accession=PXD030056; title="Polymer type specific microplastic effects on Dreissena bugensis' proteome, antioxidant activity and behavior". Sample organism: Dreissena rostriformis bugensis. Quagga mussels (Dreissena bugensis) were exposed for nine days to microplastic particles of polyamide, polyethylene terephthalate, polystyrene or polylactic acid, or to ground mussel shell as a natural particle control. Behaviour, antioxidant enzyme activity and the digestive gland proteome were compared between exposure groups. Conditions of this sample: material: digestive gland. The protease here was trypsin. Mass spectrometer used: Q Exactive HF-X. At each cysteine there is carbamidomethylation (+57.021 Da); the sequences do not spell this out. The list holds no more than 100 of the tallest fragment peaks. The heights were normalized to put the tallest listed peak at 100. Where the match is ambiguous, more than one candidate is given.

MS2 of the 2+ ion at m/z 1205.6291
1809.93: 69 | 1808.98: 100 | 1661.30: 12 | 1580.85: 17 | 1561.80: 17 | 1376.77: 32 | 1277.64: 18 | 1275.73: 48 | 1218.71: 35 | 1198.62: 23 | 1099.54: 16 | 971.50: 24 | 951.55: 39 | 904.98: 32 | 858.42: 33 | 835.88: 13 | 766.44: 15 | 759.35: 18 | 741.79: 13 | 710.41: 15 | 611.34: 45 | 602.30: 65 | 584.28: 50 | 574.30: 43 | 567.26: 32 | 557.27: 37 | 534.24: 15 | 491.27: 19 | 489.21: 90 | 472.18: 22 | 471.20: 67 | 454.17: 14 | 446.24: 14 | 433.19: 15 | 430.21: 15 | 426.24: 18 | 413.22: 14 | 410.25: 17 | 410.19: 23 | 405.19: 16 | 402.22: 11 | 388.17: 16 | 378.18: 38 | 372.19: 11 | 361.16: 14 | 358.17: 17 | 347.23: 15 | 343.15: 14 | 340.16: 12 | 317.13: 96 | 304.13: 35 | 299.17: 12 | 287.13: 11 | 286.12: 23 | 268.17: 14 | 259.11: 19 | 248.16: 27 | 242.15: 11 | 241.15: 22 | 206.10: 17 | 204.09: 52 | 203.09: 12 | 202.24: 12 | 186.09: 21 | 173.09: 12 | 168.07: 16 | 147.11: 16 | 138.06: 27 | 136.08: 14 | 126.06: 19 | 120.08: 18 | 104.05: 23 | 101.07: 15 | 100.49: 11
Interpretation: TAMGQIPMGFTGPAVLQVTYVTK
Posterior probability: 99%
Other candidates: none in contention
PTMs: none
Monoisotopic mass: 2409.2436 Da
Error: +0.0 ppm
Intensity explained: 60%
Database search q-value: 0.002
Protein match: Uncharacterized protein (DPMN_097920, A0A9D4LBC7)
Protein positions: 115-137
Observed mass: 2409.244 Da
Peak assignments:
101.07: imm(Q)
104.05: imm(M)
120.08: imm(F)
136.08: imm(Y)
147.11: y1
173.09: b2
186.09: internal GQ
203.09: internal AM
242.15: internal QI
248.16: y2
268.17: internal PAV
286.12: b3-H2O
299.17: internal GQI
304.13: b3
317.13: internal MGQ
343.15: b4-H2O
347.23: y3
361.16: b4
388.17: internal AMGQ
430.21: internal MGQI
433.19: internal PMGF
471.20: b5-H2O
472.18: b5-NH3
489.21: b5
534.24: internal PMGFT
574.30: a6
584.28: b6-H2O
602.30: b6
611.34: y5
710.41: y6
904.98: y17^2+
951.55: y8
1218.71: y11
1275.73: y12
1376.77: y13
1580.85: y15
1808.98: y17